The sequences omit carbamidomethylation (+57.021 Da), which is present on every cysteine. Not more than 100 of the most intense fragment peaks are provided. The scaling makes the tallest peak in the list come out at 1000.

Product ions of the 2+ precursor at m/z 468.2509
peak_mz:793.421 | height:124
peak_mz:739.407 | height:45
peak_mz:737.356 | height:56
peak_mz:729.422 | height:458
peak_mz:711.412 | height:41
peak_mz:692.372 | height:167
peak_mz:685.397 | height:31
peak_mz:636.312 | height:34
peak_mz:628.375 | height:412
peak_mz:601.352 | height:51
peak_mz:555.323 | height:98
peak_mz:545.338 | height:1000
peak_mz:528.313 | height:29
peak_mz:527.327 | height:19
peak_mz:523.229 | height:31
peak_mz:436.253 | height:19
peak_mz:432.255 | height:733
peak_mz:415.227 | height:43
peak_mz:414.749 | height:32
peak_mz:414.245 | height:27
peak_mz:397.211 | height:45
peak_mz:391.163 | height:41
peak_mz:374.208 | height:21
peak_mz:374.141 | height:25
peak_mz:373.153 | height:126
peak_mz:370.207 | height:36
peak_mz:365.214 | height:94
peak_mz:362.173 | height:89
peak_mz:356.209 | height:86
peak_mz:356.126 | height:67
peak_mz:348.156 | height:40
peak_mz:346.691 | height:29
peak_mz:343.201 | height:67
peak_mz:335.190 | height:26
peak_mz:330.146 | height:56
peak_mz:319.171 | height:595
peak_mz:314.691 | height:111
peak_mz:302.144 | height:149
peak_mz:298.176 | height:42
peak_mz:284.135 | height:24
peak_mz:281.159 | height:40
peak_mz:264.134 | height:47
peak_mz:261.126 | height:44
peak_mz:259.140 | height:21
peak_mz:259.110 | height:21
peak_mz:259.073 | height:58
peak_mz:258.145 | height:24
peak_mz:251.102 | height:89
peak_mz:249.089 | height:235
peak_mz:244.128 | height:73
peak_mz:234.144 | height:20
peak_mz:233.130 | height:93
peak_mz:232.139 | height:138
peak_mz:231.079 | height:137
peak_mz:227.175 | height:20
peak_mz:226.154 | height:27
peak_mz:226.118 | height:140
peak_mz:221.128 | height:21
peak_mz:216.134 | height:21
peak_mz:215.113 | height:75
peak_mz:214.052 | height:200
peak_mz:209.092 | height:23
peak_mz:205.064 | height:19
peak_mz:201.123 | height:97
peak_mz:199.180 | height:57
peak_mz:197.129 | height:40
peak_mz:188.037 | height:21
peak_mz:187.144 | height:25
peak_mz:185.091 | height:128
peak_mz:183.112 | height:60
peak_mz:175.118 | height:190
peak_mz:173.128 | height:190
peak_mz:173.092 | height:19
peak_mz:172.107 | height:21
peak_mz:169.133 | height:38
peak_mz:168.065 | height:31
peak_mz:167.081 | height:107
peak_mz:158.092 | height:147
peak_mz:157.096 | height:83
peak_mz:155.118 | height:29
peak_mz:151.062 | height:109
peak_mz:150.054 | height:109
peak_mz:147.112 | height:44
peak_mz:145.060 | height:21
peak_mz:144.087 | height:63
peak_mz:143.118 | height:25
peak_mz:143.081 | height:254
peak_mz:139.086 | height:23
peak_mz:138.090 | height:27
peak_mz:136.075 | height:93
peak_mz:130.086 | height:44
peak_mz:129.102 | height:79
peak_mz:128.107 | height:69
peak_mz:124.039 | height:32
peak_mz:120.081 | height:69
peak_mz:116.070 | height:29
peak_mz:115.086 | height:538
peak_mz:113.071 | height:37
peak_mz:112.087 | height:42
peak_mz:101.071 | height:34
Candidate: [Carbamyl]-VTM[Oxidation]LISGR (0.90)
Modified residues: carbamylation on the N-terminus and oxidation on M3 | Molecular formula: C38H70N12O13S | Calculated mass: 934.4906 Da | Error: -3.6 ppm | Matched intensity: 70% | Protein match: Lipocalin-1 (LCN1, P31025) | Location: 71-78 | Precursor neutral mass: 934.487 Da
Ion assignments: 112.087 [immonium R-NH3], 115.086 [a(1)], 143.081 [b(1)], 145.060 [SG internal], 158.092 [y(1)-NH3], 173.128 [IS-CO internal], 175.118 [y(1)], 183.112 [IS-H2O internal], 199.180 [LI-CO internal], 201.123 [IS internal], 215.113 [y(2)-NH3], 216.134 [a(2)], 226.118 [b(2)-H2O], 227.175 [LI internal], 231.079 [TM[Oxidation]-H2O internal], 232.139 [y(2)], 233.130 [M[Oxidation]L-CO internal], 244.128 [b(2)], 249.089 [TM[Oxidation] internal], 258.145 [ISG internal], 261.126 [M[Oxidation]L internal], 302.144 [y(3)-NH3], 314.691 [y(6)-CH4SO^2], 319.171 [y(3)], 346.691 [y(6)^2], 362.173 [TM[Oxidation]L internal], 365.214 [y(7)-CH4SO^2], 373.153 [b(3)-H2O], 374.208 [M[Oxidation]LI internal], 391.163 [b(3)], 397.211 [y(7)^2], 414.245 [y(4)-H2O], 415.227 [y(4)-NH3], 432.255 [y(4)], 436.253 [parent-CH4SO^2], 527.327 [y(5)-H2O], 528.313 [y(5)-NH3], 545.338 [y(5)], 628.375 [y(6)-CH4SO], 692.372 [y(6)], 729.422 [y(7)-CH4SO], 793.421 [y(7)]

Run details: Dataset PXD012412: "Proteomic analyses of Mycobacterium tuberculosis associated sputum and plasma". The study covers Mycobacterium tuberculosis and Homo sapiens. Proteins digested by filter-aided sample preparation (FASP) with trypsin; shotgun LC-MS/MS on an Ultimate 3000 nano-LC coupled to a Q Exactive mass spectrometer, data-dependent acquisition. The sample: extract: FASP tryptic digest. The enzyme used for digestion was trypsin. For these measurements the instrument was Q Exactive and fragmentation was done by HCD.